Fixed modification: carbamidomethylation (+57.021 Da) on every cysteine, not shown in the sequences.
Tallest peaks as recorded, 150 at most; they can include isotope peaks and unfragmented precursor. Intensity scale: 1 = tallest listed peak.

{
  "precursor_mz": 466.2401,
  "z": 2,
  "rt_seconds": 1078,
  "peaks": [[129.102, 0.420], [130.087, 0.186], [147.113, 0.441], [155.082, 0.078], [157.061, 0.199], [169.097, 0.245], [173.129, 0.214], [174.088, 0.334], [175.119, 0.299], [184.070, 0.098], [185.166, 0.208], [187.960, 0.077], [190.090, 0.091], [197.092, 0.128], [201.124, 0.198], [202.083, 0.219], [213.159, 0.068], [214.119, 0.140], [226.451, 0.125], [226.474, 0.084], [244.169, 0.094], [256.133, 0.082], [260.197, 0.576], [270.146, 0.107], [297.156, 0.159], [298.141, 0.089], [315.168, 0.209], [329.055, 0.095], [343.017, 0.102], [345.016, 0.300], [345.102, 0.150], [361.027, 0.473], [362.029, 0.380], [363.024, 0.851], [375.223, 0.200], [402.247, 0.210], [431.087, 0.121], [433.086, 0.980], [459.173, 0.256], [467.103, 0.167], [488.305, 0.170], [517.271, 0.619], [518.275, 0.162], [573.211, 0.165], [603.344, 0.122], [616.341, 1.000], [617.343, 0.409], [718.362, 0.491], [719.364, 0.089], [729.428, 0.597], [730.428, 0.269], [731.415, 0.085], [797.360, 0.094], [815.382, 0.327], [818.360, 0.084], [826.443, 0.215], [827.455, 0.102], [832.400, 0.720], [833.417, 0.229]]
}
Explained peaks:
* 129.102 = y1-H2O
* 130.087 = y1-NH3
* 147.113 = y1
* 197.092 = b2-NH3
* 214.119 = b2
* 260.197 = y2
* 345.102 = int(NDD)
* 375.223 = y3
* 459.173 = int(DDID)
* 488.305 = y4
* 718.362 = y6
* 719.364 = y6 13C
* 815.382 = y7-NH3
* 832.400 = y7
Match: VNDDIDIK
Confidence: 99%
Molecular formula: C39H66N10O16 | Monoisotopic mass: 930.4658 Da | Precursor mass error: -0.2 ppm | Neutral mass: 930.466 Da | Order not fixed by the main ion series: none

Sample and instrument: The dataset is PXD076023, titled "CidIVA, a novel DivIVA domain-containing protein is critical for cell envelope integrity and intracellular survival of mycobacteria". Recorded for this sample: organism: Mycobacterium smegmatis; material: cell lysate immunoprecipitate; treatment: anti-FLAG pull-down; time: 12 h growth. The protease here was trypsin. Note that the data were acquired on orbitrap with HCD fragmentation.